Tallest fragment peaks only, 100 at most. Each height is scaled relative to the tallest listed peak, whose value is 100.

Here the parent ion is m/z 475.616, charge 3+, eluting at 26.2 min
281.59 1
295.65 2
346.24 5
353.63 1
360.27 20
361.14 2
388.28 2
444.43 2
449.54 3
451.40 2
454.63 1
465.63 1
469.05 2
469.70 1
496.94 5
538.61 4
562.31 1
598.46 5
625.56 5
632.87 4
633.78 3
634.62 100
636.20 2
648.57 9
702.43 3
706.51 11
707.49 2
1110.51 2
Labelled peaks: b3²⁺ 360.27, y2 538.61, b3-NH3 702.43, y4 706.51, y4+i 707.49
Proposed peptide: (tmtpro)-REEPASK(tmtpro) [fairly confident]
PTMs: a TMTpro tag on the N-terminus and a TMTpro tag on K7 | Matched intensity: 20% | Backbone bonds with an ion: 2 of 6

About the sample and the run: Sample from Mus musculus. Sample conditions: material: retina; mixed conditions: nine mouse strains at 4, 12 and 18 months, both sexes, plus pooled carrier channel. Enzyme used for proteolysis: trypsin. Peptides were fragmented with CID and the spectra were recorded on Orbitrap Eclipse. Fragment masses are of low resolution, good to about 0.5 m/z.